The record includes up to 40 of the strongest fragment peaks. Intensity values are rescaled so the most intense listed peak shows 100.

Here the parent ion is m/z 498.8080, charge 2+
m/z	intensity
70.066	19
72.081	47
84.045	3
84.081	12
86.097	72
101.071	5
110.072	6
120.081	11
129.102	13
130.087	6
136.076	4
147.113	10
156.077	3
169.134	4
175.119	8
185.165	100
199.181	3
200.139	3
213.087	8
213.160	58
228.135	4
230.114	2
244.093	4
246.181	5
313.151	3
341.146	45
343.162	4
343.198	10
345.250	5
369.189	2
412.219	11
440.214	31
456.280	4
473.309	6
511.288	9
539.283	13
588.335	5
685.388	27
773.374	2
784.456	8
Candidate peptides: {"VIVPDQVVK": "confident"}
Elemental formula: C46H81N11O13; Mass error: -0.1 ppm; Share of listed intensity explained: 88%; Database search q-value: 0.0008
Assigned peaks:
70.066	19	Imm-P
72.081	47	Imm-V
84.045	3	Imm-Q-NH3
84.081	12	Imm-K-NH3
86.097	72	Imm-L/I
101.071	5	Imm-Q
110.072	6	?
120.081	11	?
129.102	13	y1-H2O
130.087	6	y1-NH3
136.076	4	?
147.113	10	y1
156.077	3	?
169.134	4	?
175.119	8	?
185.165	100	a2
199.181	3	?
200.139	3	internal QV-CO
213.087	8	internal PD
213.160	58	b2
228.135	4	internal QV
230.114	2	?
244.093	4	internal DQ
246.181	5	y2
313.151	3	?
341.146	45	internal PDQ
343.162	4	internal DQV
343.198	10	y6^2+
345.250	5	y3
369.189	2	?
412.219	11	?
440.214	31	internal VPDQ
456.280	4	y4-NH3
473.309	6	y4
511.288	9	?
539.283	13	internal PDQVV
588.335	5	y5
685.388	27	y6
773.374	2	?
784.456	8	y7

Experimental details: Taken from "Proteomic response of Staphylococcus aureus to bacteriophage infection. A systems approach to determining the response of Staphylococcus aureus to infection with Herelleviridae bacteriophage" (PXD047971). This sample is of Staphylococcus aureus origin. The sample: strain: SA191REV (sequence type 239); material: cells; medium: LB. Enzyme used for proteolysis: trypsin. The mass spectrometer was Q Exactive HF.